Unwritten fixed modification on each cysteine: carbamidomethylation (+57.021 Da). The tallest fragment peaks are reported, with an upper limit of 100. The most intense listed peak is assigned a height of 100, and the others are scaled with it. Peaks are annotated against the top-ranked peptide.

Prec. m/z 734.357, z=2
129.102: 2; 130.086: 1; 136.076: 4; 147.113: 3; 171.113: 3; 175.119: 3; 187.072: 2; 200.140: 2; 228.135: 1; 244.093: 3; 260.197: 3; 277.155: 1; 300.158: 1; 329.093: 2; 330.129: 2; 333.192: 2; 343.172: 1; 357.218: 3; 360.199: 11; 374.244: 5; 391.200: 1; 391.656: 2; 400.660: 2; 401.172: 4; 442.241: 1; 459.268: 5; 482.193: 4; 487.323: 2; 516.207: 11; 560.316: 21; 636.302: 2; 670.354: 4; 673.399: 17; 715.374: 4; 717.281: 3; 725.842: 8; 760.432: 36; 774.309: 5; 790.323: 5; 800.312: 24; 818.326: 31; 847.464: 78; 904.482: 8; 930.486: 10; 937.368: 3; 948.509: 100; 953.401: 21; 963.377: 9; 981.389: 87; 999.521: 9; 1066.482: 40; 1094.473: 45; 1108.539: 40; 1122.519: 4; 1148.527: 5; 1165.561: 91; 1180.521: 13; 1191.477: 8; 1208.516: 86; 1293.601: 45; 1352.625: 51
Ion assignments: y1-H2O (129.102); y1-NH3 (130.086); immonium Y (136.076); y1 (147.113); y2 (260.197); internal-YIN (391.200); b7-H2O²⁺ (400.660); b8-H2O²⁺ (482.193); y4 (487.323); b4 (516.207); b6 (717.281); precursor-NH3²⁺ (725.842); b7-H2O (800.312); b7 (818.326); b8-H2O (963.377); b8 (981.389); a9 (1066.482); b9 (1094.473); a10 (1180.521); b10 (1208.516); y11-H2O (1293.601)
Ranking:
1. REDDNSTYINIK: 0.99
Theoretical neutral mass: 1466.7001 Da | Intensity explained: 42% | Bonds covered: 7 of 11 | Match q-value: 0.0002 | Measured neutral mass: 1466.699 Da

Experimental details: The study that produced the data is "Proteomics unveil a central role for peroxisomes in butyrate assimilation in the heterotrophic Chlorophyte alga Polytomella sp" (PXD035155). Source organism: Polytomella sp. SAG 198.80. The sample: strain: SAG 198.80; material: cells; medium: HBP medium with butyrate (1 gC/L); time: exponential growth phase. Digestion enzyme: trypsin. These spectra were measured on Q Exactive HF.